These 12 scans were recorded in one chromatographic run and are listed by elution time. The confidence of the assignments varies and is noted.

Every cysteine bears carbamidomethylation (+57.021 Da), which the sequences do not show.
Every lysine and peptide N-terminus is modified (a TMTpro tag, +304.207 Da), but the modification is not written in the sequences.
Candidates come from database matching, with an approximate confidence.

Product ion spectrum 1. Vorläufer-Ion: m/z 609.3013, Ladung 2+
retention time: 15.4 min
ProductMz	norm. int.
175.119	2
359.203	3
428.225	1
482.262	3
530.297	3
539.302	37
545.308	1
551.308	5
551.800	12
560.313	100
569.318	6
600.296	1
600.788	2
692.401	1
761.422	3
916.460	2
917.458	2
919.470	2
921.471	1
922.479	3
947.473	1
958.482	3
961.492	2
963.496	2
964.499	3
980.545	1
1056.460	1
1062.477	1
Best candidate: SGSRS[Phospho]PSR (confidence 90%)
Chemical formula: C39[13C]7H82N15[15N]2O19P; Order not shown by the fragments: S1-R4, P6-S7
Peaks accounted for: 175.119: y1 | 359.203: y3 | 428.225: y4-H3PO4 | 560.313: precursor-H3PO4++ | 600.296: precursor-H2O++ | 600.788: precursor-NH3++ | 692.401: b4 | 761.422: b5-H3PO4

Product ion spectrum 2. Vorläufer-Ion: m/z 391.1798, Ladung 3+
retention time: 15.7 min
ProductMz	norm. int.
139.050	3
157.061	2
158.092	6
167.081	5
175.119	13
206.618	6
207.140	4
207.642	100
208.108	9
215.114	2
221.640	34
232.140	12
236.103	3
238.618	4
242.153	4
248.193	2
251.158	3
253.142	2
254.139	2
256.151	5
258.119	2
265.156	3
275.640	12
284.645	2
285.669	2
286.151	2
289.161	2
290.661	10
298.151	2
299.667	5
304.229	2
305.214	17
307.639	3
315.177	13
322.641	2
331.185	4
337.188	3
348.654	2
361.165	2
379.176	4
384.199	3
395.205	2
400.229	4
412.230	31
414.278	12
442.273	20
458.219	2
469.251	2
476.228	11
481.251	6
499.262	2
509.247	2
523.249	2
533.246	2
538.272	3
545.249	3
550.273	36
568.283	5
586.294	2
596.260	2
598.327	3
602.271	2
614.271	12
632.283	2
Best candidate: HSS[Phospho]PM[Oxidation]GR (confidence 80%); HS[Phospho]SPM[Oxidation]GR (confidence 20%)
Protein match: CAP-Gly domain-containing linker protein 2 (CLIP2, Q9UDT6); Organism: Homo sapiens
Peaks accounted for, taking the likeliest candidate: 158.092: y1-NH3 | 175.119: y1 | 206.618: y4-CH4SO++ | 215.114: y2-NH3 | 221.640: b1++ | 232.140: y2 | 238.618: y4++ | 256.151: b2-H2O++ | 265.156: b2++ | 299.667: b3-H3PO4++ | 305.214: whole tag | 315.177: y3-CH4SO | 348.654: b3++ | 361.165: y3-H2O | 379.176: y3 | 412.230: y4-CH4SO | 414.278: a1 | 442.273: b1 | 458.219: y4-H2O | 476.228: y4 | 545.249: y5-H3PO4 | 598.327: b3-H3PO4 | 632.283: y6-H3PO4

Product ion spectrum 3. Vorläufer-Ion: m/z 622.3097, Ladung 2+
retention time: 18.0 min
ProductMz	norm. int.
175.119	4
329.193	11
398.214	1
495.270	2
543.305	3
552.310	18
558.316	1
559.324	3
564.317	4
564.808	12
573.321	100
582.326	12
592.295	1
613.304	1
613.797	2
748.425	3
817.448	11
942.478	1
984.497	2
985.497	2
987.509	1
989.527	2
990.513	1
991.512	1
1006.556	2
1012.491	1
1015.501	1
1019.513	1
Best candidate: ARSES[Phospho]PGR (confidence 98%)
Chemical formula: C41[13C]7H84N15[15N]2O19P; Protein match: Zinc finger and BTB domain-containing protein 37 (ZBTB37, Q5TC79); Organism: Homo sapiens; Order not shown by the fragments: A1-E4
Peaks accounted for: 175.119: y1 | 329.193: y3 | 398.214: y4-H3PO4 | 573.321: precursor-H3PO4++ | 613.304: precursor-H2O++ | 613.797: precursor-NH3++ | 748.425: b4 | 817.448: b5-H3PO4 | 1012.491: b6

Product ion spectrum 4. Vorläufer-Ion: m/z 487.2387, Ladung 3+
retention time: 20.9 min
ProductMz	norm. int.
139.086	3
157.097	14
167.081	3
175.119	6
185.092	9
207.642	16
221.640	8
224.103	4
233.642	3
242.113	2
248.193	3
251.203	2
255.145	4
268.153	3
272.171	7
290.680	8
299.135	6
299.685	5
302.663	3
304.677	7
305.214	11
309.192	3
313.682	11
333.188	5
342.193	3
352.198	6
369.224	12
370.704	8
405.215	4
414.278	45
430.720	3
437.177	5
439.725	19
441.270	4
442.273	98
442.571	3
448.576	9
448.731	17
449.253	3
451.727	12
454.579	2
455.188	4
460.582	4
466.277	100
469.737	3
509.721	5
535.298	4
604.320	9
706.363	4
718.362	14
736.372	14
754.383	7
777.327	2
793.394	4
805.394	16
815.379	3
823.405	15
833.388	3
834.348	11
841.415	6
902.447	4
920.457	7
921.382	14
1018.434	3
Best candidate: HPSGGSS[Phospho]PPPR (confidence 90%); HPSGGS[Phospho]SPPPR (confidence 10%)
Chemical formula: C53[13C]7H96N17[15N]2O21P; Protein match: Pleckstrin homology domain-containing family A member 7 (PLEKHA7, Q6IQ23); Organism: Homo sapiens; Order not shown by the fragments: S6-S7
Peaks accounted for, taking the likeliest candidate: 157.097: int PS-CO | 167.081: int PS-H2O | 175.119: y1 | 185.092: int PS | 221.640: b1++ | 224.103: int PSG-H2O | 233.642: y4++ | 242.113: int PSG | 255.145: y2-NH3 | 268.153: y5-H3PO4++ | 272.171: y2 | 299.135: int PSGG | 304.677: b3-H2O++ | 305.214: whole tag | 313.682: b3++ | 333.188: b4-H2O++ | 342.193: b4++ | 352.198: y3-NH3 | 369.224: y3 | 370.704: b5++ | 405.215: b6-H2O++ | 414.278: a1 | 442.273: b1 | 448.731: b7-H3PO4++ | 449.253: y4-NH3 | 454.579: precursor-H3PO4+++ | 466.277: y4 | 509.721: y10++ | 535.298: y5-H3PO4 | 736.372: y8-H3PO4 | 777.327: y7 | 823.405: y9-H3PO4 | 834.348: y8 | 920.457: y10-H3PO4 | 921.382: y9 | 1018.434: y10

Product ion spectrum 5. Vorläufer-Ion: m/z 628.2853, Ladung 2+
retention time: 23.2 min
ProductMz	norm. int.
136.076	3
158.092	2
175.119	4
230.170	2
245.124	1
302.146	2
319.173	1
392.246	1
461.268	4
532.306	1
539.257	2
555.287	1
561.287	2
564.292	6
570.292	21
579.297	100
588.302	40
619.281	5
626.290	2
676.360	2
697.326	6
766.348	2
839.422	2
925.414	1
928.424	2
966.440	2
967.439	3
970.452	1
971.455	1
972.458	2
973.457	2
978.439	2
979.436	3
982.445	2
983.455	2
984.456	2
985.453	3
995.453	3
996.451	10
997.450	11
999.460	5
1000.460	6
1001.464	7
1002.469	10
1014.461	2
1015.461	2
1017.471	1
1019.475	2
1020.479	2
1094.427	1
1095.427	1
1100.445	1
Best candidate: SS[Phospho]ASGYGSR (confidence 98%)
Chemical formula: C42[13C]7H80N13[15N]2O21P; Protein match: SAFB-like transcription modulator (SLTM, Q9NWH9); Organism: Homo sapiens; Order not shown by the fragments: G5-Y6, G7-S8
Peaks accounted for: 136.076: imm Y | 158.092: y1-NH3 | 175.119: y1 | 245.124: y2-NH3 | 302.146: y3-NH3 | 319.173: y3 | 392.246: b1 | 461.268: b2-H3PO4 | 532.306: b3-H3PO4 | 539.257: y5 | 579.297: precursor-H3PO4++ | 619.281: precursor-H2O++ | 626.290: y6 | 676.360: b5-H3PO4 | 697.326: y7 | 766.348: y8-H3PO4 | 839.422: b6-H3PO4

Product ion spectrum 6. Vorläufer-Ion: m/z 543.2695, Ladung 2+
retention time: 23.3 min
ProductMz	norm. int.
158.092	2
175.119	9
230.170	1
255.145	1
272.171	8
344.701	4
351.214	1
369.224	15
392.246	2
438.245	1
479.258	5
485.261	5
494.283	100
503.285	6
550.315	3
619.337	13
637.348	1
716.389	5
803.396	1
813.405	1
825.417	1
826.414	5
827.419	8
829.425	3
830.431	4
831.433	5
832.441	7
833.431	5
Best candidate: SASS[Phospho]PPR (confidence 50%); SASPS[Phospho]PR (confidence 20%)
Peaks accounted for, taking the likeliest candidate: 158.092: y1-NH3 | 175.119: y1 | 255.145: y2-NH3 | 272.171: y2 | 351.214: y3-H2O | 369.224: y3 | 392.246: b1 | 438.245: y4-H3PO4 | 494.283: precursor-H3PO4++ | 550.315: b3 | 619.337: b4-H3PO4 | 716.389: b5-H3PO4

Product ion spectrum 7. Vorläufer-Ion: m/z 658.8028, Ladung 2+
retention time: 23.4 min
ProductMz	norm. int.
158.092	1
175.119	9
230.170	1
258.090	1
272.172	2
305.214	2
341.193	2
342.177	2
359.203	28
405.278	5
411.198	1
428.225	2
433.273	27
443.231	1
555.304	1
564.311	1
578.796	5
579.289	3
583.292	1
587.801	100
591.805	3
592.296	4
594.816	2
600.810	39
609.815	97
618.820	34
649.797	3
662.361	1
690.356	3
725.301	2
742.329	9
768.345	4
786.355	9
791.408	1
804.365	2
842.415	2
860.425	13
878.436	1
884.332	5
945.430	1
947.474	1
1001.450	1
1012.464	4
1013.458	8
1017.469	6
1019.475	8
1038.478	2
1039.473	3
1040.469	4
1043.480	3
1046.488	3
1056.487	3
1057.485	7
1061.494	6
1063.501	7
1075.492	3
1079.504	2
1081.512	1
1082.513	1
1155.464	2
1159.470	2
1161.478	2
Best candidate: QPCTS[Phospho]PSR (confidence 98%)
Chemical formula: C44[13C]7H87N14[15N]2O20PS; Protein match: Coiled-coil domain-containing protein 157 (CCDC157, Q569K6); Organism: Homo sapiens; Order not shown by the fragments: P2-C3, P6-S7
Peaks accounted for: 158.092: y1-NH3 | 175.119: y1 | 258.090: int PC | 305.214: whole tag | 341.193: y3-H2O | 342.177: y3-NH3 | 359.203: y3 | 405.278: a1 | 428.225: y4-H3PO4 | 433.273: b1 | 609.815: precursor-H3PO4++ | 649.797: precursor-H2O++ | 662.361: a3 | 690.356: b3 | 786.355: y7-H3PO4 | 791.408: b4 | 860.425: b5-H3PO4 | 884.332: y7

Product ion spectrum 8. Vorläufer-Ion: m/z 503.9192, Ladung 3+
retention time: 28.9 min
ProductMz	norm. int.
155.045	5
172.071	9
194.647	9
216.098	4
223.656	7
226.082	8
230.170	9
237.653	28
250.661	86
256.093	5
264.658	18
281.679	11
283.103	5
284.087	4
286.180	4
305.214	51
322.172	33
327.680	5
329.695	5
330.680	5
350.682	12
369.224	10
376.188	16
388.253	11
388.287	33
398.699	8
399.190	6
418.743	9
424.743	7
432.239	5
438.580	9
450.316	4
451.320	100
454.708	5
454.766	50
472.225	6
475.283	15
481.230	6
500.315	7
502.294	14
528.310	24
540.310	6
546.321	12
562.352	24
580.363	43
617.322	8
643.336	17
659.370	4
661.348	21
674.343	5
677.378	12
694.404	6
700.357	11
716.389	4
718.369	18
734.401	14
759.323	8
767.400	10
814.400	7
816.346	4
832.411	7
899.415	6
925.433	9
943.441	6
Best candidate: T[Phospho]SADGNEK (confidence 65%); TS[Phospho]ADGNEK (confidence 35%)
Protein match: 14-3-3 protein gamma (YWHAG, P61981); Organism: Homo sapiens
Peaks accounted for, taking the likeliest candidate: 281.679: y2-H2O++ | 305.214: whole tag | 451.320: y1 | 475.283: b2-H3PO4 | 546.321: b3-H3PO4 | 562.352: y2-H2O | 580.363: y2 | 661.348: b4-H3PO4 | 677.378: y3-NH3 | 694.404: y3 | 718.369: b5-H3PO4 | 734.401: y4-NH3 | 759.323: b4 | 816.346: b5 | 832.411: b6-H3PO4

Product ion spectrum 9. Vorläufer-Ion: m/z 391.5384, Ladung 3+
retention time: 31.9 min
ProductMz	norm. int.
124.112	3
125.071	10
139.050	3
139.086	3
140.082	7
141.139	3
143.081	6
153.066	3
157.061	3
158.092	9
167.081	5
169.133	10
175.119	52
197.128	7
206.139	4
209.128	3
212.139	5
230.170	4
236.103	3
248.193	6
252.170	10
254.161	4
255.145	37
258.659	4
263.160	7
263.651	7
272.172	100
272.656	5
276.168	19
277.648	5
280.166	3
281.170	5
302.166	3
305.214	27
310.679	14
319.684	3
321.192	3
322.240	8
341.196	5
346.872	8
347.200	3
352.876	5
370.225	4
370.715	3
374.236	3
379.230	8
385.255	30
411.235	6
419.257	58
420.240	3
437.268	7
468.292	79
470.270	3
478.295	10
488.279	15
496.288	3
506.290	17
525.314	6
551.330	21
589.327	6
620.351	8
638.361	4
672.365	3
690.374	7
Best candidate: NSTT[Phospho]LPR (confidence 95%)
Chemical formula: C40[13C]7H83N12[15N]2O18P; Protein match: Vasodilator-stimulated phosphoprotein (VASP, P50552); Organism: Homo sapiens; Order not shown by the fragments: T3-T4
Peaks accounted for: 158.092: y1-NH3 | 175.119: y1 | 254.161: y2-H2O | 255.145: y2-NH3 | 272.172: y2 | 305.214: whole tag | 385.255: y3 | 419.257: b1 | 468.292: y4-H3PO4 | 478.295: a2 | 488.279: b2-H2O | 506.290: b2 | 589.327: b3-H2O | 690.374: b4-H3PO4

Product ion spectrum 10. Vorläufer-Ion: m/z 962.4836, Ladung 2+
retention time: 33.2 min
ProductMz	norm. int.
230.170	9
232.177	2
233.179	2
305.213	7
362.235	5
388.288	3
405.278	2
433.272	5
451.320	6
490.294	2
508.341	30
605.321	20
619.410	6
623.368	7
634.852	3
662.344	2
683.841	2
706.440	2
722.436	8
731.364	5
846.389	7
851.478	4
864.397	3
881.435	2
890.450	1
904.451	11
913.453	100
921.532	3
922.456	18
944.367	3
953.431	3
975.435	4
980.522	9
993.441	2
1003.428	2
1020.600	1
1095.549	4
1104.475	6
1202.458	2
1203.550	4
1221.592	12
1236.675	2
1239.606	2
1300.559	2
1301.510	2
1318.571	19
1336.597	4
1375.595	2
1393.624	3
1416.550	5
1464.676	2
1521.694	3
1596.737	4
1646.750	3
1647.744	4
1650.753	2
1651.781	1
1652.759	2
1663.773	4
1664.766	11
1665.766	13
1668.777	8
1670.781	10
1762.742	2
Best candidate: S[Phospho]TDSEVSQSPAK (confidence 55%); ST[Phospho]DSEVSQSPAK (confidence 25%); STDS[Phospho]EVSQSPAK (confidence 5%)
Protein match: CCR4-NOT transcription complex subunit 3 (CNOT3, O75175); Organism: Homo sapiens
Peaks accounted for, taking the likeliest candidate: 305.213: whole tag | 451.320: y1 | 619.410: y3 | 706.440: y4 | 921.532: y6 | 975.435: a6 | 1003.428: b6 | 1020.600: y7 | 1236.675: y9

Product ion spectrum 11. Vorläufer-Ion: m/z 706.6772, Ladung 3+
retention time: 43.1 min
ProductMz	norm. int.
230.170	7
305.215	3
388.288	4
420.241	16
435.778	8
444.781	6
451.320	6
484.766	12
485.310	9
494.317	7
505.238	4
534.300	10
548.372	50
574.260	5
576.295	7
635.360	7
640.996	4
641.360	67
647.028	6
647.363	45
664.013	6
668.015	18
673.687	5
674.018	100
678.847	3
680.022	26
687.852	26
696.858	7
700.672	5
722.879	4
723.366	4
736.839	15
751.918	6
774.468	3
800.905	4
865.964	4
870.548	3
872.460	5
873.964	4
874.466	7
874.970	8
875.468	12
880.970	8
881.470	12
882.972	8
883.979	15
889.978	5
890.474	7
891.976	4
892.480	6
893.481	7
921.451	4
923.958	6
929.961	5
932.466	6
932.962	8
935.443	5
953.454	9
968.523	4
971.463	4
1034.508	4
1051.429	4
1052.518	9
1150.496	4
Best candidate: DSS[Phospho]FTEVPRS[Phospho]PK (confidence 60%); DS[Phospho]SFTEVPRS[Phospho]PK (confidence 35%)
Protein match: Supervillin (SVIL, O95425); Organism: Homo sapiens
Peaks accounted for, taking the likeliest candidate: 305.215: whole tag | 420.241: b1 | 435.778: y5-H3PO4++ | 451.320: y1 | 484.766: y5++ | 485.310: y6-H3PO4++ | 534.300: y6++ | 548.372: y2 | 576.295: b3-H3PO4 | 674.018: precursor-H3PO4+++ | 700.672: precursor-H2O+++ | 722.879: y9++ | 723.366: b4-H3PO4 | 736.839: b10-H3PO4++ | 800.905: y11-H3PO4++ | 870.548: y5-H3PO4 | 953.454: b6-H3PO4 | 968.523: y5 | 1051.429: b6 | 1052.518: b7-H3PO4 | 1150.496: b7

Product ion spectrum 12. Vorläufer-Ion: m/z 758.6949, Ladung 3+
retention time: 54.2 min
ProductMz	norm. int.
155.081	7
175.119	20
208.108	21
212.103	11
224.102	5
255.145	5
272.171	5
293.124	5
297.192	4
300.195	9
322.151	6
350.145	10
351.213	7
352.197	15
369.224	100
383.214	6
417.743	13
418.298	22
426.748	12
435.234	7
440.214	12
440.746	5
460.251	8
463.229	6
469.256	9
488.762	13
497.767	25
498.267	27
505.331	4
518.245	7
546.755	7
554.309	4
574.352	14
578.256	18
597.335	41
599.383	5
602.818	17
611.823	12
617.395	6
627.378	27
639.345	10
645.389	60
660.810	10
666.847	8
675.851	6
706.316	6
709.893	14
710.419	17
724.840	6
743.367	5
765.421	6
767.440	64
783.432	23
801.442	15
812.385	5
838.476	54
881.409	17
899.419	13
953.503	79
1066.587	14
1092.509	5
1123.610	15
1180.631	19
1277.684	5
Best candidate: LSS[Phospho]ASS[Phospho]PGGLDAGLVEPPR (confidence 65%); LSS[Phospho]AS[Phospho]SPGGLDAGLVEPPR (confidence 30%)
Protein match: Neuronal PAS domain-containing protein 3 (NPAS3, Q8IXF0); Organism: Homo sapiens
Peaks accounted for, taking the likeliest candidate: 155.081: int PG | 175.119: y1 | 212.103: int PGG | 255.145: y2-NH3 | 272.171: y2 | 351.213: y3-H2O | 352.197: y3-NH3 | 369.224: y3 | 418.298: b1 | 440.214: int PGGLD | 498.267: y4 | 505.331: b2 | 574.352: b3-H3PO4 | 597.335: y5 | 639.345: y13++ | 645.389: b4-H3PO4 | 710.419: y6 | 743.367: b4 | 767.440: y7 | 812.385: b5-H2O | 838.476: y8 | 899.419: b6-H3PO4 | 953.503: y9 | 1066.587: y10 | 1123.610: y11 | 1180.631: y12 | 1277.684: y13

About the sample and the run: The specimen is from Homo sapiens. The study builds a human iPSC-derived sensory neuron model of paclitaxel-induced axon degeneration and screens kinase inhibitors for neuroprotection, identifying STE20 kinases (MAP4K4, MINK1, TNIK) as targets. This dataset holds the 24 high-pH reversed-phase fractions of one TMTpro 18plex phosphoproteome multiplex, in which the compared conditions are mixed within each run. The protease used was trypsin. Acquired on Orbitrap Ascend with HCD.